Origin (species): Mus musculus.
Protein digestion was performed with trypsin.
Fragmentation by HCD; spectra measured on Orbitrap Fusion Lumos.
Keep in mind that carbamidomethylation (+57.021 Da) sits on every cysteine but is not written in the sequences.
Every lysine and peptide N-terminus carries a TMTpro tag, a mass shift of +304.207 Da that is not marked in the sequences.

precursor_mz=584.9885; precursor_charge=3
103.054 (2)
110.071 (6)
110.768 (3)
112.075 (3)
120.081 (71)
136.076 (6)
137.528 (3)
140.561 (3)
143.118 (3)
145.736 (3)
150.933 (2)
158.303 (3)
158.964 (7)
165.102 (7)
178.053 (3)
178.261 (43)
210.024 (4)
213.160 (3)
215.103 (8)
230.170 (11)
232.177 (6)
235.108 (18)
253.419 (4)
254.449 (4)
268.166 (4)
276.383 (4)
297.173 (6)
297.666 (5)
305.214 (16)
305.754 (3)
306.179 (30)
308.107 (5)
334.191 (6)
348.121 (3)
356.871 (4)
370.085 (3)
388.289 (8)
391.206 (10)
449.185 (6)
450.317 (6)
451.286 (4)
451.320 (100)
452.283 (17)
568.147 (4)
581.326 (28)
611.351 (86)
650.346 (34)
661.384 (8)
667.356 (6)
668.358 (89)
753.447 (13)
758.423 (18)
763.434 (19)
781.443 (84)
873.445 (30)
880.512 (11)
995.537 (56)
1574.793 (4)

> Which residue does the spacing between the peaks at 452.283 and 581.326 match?
gap=129.043; residue=glutamate (E); residue mass=129.043

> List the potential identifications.
FESLVDFCK, very high, 99%

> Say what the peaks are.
{"120.081": "imm(F)", "213.160": "int. LV", "215.103": "int. VD", "297.666": "y2-NH3++", "305.214": "intact tag", "306.179": "y2++", "308.107": "int. FC", "451.320": "y1", "452.283": "b1", "581.326": "b2", "611.351": "y2", "650.346": "b3-H2O", "668.358": "b3", "753.447": "a4", "758.423": "y3", "763.434": "b4-H2O", "781.443": "b4", "873.445": "y4", "880.512": "b5", "995.537": "b6"}